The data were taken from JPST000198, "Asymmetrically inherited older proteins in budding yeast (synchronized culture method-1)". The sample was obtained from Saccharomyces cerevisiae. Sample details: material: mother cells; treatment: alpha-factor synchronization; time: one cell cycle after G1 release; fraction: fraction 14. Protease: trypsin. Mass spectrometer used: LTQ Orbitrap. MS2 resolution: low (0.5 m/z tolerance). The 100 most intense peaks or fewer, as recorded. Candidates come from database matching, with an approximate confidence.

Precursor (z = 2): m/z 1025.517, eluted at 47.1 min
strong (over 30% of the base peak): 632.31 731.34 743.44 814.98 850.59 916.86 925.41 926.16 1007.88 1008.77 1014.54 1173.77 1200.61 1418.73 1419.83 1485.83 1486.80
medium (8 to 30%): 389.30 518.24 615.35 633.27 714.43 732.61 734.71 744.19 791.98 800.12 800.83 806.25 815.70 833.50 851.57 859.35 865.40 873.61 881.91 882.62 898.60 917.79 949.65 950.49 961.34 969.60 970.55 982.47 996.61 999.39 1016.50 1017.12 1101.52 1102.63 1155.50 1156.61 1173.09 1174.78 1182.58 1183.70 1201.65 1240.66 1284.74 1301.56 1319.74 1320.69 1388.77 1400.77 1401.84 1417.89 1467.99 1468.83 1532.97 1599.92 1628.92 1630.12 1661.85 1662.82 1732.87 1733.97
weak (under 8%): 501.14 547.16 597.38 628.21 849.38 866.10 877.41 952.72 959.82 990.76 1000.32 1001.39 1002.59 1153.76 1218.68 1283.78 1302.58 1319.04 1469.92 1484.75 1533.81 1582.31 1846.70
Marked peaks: 850.59 y8, 949.65 y9 +V, 1173.77 y11 +HS, 1388.77 y13 +SQ, 1485.83 y14 +P, 743.44 y14++, 1599.92 y15 +N, 881.91 y16++ +Y, 925.41 y17++ +S, 877.41 b8, 1014.54 b9 +H, 1101.52 b10 +S, 1200.61 b11 +V, 833.50 y8-NH3, 1283.78 y12-H2O, 1284.74 y12-NH3, 1468.83 y14-NH3, 731.34 b7-H2O, 996.61 b9-H2O, 1182.58 b11-H2O, 849.38 a8, 1016.50 prec-H2O++, 851.57 y8 iso1, 950.49 y9 iso1, 1102.63 b10 iso1, 1174.78 y11 iso1, 1183.70 b11-H2O iso1, 1201.65 b11 iso1, 1469.92 y14-NH3 iso1, 1486.80 y14 iso1
Suggested sequence: SISYNPSQHSVLVNEANGK(+6.02)
Assignment confidence: 99%
Modifications: a heavy SILAC label on K19; Elemental formula: C81[13C]6H138N26O31; Monoisotopic mass: 2049.0223 Da; Explained intensity: 38%; Bond coverage: 9 of 18; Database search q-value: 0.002; Species: Saccharomyces cerevisiae; Measured neutral mass: 2049.019 Da